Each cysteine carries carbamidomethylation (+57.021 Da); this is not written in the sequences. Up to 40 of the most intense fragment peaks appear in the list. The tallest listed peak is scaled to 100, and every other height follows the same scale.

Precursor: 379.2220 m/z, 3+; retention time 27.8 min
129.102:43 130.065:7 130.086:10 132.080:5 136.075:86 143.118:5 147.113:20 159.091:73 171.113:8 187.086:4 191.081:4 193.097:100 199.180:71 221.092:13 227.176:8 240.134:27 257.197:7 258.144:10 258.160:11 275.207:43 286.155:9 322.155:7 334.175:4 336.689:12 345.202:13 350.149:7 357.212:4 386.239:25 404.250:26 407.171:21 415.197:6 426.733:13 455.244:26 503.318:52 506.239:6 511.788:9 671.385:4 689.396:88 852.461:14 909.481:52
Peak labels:
ion	m/z
y1 +K	147.113
y2 +K	275.207
y3 +E	404.250
y4 +V	503.318
y5 +W	689.396
y5++	345.202
y6 +Y	852.461
y6++	426.733
y7 +G	909.481
y7++	455.244
y8++ +I	511.788
b2 +II	227.176
y1-H2O	129.102
y1-NH3	130.086
y2-H2O	257.197
y3-H2O	386.239
y5-H2O	671.385
y5-NH3++	336.689
a2	199.180
int IG-CO	143.118
int IG	171.113
int GY-CO	193.097
int GY	221.092
int EK-H2O	240.134
int EK	258.144
int WV-CO	258.160
int WV	286.155
int YW-CO	322.155
int IGY	334.175
int YW	350.149
int VEK	357.212
int GYW	407.171
int WVE	415.197
int GYWV	506.239
imm. Y	136.075
imm. W	159.091
First choice: IIGYWVEKK
Confidence in the match: 99%
Not ruled out: none
Modified residues: none; Molecular formula: C56H86N12O13; Mass error: +0.4 ppm; Intensity explained: 98%; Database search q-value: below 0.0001; Source protein: Titin (TTN, Q8WZ42); Protein's organism: Homo sapiens

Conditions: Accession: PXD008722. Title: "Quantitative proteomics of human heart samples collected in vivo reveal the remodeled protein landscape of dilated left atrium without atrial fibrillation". In terms of species, the sample is from Homo sapiens. Conditions of this sample: material: right atrium biopsy; clinical group: mitral valve regurgitation; fraction: 6. Digestion was done with trypsin. The peptide ions were fragmented by HCD; the mass spectrometer was Q Exactive.